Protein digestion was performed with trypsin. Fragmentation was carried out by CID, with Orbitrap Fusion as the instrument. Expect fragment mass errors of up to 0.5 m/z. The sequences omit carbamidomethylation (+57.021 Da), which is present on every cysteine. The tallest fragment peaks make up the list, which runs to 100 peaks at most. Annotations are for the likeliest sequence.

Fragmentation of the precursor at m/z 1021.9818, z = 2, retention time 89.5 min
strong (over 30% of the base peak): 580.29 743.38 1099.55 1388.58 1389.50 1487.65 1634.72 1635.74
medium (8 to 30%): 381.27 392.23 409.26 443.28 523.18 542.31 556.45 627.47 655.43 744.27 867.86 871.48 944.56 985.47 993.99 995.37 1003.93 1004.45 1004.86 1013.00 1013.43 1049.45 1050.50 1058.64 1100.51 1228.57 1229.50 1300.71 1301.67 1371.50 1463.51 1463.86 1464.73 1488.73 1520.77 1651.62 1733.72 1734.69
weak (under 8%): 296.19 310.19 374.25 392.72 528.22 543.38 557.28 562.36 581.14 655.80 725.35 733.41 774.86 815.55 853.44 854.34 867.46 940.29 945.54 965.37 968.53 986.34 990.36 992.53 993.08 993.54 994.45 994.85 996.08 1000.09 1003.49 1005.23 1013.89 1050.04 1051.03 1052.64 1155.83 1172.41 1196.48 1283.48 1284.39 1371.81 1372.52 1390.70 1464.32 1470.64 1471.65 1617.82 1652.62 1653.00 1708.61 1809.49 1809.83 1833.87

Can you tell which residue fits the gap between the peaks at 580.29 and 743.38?
Spacing 163.09 -> tyrosine (Y), residue mass 163.06.

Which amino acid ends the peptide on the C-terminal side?
Lysine (K)

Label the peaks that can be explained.
y4+ = 392.23, y5+ = 523.18, y6+ = 580.29, y7+ = 743.38, y8+ = 871.48, y9+ = 985.47, y10+ = 1099.55, y11+ = 1228.57, y12+ = 1388.58, y13+ = 1487.65, y14+ = 1634.72, y15+ = 1733.72, y15++ = 867.46, b3+ = 310.19, b4+ = 409.26, b5+ = 556.45, b6+ = 655.43, b7+ = 815.55, b8+ = 944.56, b9+ = 1058.64, b11+ = 1300.71, b12+ = 1463.86, b13+ = 1520.77, b16+ = 1809.83, y4-H2O+ = 374.25, y6-H2O+ = 562.36, y7-H2O+ = 725.35, y8-H2O+ = 853.44, y8-NH3+ = 854.34, y9-NH3+ = 968.53, y12-NH3+ = 1371.50, y13-NH3+ = 1470.64, a4+ = 381.27, a6+ = 627.47, precursor-H2O++ = 1013.00, b5+ 13C = 557.28, y6+ 13C = 581.14, y7+ 13C = 744.27, b8+ 13C = 945.54, y9+ 13C = 986.34, y10+ 13C = 1100.51, y11+ 13C = 1229.50, b11+ 13C = 1301.67, y12+ 13C = 1389.50, y13-NH3+ 13C = 1471.65, y13+ 13C = 1488.73, y14+ 13C = 1635.74, y15+ 13C = 1734.69

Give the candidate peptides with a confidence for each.
LPVVFVCENNQYGMGTSK, probability 99%